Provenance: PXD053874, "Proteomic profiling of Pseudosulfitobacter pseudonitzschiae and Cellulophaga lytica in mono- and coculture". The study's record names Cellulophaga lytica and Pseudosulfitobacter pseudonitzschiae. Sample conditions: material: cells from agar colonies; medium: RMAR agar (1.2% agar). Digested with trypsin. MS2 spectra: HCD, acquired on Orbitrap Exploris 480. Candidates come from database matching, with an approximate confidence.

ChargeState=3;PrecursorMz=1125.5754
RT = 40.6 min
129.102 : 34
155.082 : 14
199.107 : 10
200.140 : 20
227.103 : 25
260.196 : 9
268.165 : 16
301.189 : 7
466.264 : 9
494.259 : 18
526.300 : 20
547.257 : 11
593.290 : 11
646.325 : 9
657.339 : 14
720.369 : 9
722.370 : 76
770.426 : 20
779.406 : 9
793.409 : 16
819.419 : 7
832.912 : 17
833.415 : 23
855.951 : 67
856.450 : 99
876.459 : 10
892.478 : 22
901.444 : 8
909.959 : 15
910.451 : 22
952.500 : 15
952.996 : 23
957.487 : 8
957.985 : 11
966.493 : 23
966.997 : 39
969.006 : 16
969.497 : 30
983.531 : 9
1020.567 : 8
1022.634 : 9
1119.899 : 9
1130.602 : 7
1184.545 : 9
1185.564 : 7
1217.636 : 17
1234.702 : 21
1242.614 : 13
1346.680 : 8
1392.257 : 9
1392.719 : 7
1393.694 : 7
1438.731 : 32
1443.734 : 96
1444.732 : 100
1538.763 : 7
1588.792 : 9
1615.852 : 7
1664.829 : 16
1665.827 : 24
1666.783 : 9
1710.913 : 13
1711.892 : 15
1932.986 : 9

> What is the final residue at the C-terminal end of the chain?
K, that is, lysine.

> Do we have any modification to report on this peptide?
No, none.

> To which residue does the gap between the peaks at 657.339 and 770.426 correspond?
The spacing of 113.087 matches leucine or isoleucine (L/I), whose residue mass is 113.084.

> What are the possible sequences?
1. AKTYESIVKGETMPEPGLPESFNVLMHELK (secure)

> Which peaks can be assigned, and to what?
129.102 y1-H2O; 155.082 int(PG); 199.107 int(PE-CO); 200.140 b2; 227.103 int(PE); 260.196 y2; 268.165 int(PGL); 301.189 b3; 494.259 int(PEPGL); 526.300 y4; 593.290 b5; 657.339 y5; 722.370 y12++; 770.426 y6; 793.409 b7; 832.912 b15++; 833.415 b15++ isotope; 855.951 y15++; 856.450 y15++ isotope; 892.478 b8; 901.444 b17-NH3++; 909.959 b17++; 957.487 b18-H2O++; 957.985 b18-NH3++; 966.493 b18++; 966.997 b18++ isotope; 969.006 y17++; 983.531 y8; 1020.567 b9; 1119.899 precursor-NH3+++; 1130.602 y9; 1217.636 y10; 1346.680 y11; 1438.731 b13; 1443.734 y12; 1444.732 y12 isotope; 1664.829 b15; 1665.827 b15 isotope; 1710.913 y15

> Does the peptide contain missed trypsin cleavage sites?
2 skipped, after K2 and K9.

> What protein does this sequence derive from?
DNA-directed RNA polymerase subunit beta (rpoB, F0RA30, Cellulophaga lytica), residues 1230 to 1259.

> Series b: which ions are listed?
b2, b3, b5, b7, b8, b9, b13, b15, b17 and b18.

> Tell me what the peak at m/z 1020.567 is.
That peak, m/z 1020.567, is b9: the first 9 residues (AKTYESIVK), charge 1+.